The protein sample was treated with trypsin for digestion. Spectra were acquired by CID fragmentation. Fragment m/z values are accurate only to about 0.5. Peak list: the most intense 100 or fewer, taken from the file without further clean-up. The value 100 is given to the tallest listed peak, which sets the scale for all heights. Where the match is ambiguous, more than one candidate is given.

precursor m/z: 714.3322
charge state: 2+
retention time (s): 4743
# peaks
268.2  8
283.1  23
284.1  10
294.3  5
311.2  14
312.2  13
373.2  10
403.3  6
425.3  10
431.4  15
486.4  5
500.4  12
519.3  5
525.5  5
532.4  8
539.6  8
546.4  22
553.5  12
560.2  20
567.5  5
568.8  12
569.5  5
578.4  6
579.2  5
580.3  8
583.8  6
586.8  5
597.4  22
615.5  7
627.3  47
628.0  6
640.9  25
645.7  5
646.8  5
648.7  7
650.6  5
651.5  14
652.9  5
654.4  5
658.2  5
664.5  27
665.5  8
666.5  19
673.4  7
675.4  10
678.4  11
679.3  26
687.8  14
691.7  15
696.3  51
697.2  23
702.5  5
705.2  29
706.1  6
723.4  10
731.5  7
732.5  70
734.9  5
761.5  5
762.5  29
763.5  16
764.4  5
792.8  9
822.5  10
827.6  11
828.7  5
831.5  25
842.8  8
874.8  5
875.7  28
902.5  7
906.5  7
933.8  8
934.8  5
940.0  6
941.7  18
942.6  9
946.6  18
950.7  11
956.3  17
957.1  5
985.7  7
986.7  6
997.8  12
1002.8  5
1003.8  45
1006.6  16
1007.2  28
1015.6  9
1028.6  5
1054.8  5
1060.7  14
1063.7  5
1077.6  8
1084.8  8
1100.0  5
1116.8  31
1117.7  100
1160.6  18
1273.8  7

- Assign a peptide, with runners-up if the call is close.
  FYGNDVGEYDIK(+8.01)
Reliability: 0.99

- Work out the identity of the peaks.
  [(268.2, "y2"), (546.4, "y4"), (675.4, "y5"), (732.5, "y6"), (831.5, "y7"), (946.6, "y8"), (1060.7, "y9"), (1117.7, "y10"), (640.9, "y11²⁺"), (311.2, "b2"), (597.4, "b5"), (696.3, "b6"), (1160.6, "b10"), (580.3, "b5-NH3"), (678.4, "b6-H2O"), (1028.6, "b9-NH3"), (697.2, "b6 M+1")]

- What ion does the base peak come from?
  The peak at m/z 1117.7 is y10: the last 10 residues (GNDVGEYDIK), charge 1+.

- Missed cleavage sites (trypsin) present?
  Count: 0.

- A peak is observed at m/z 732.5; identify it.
  The annotation at m/z 732.5 is y6, which stands for the last 6 residues (GEYDIK), charge 1+.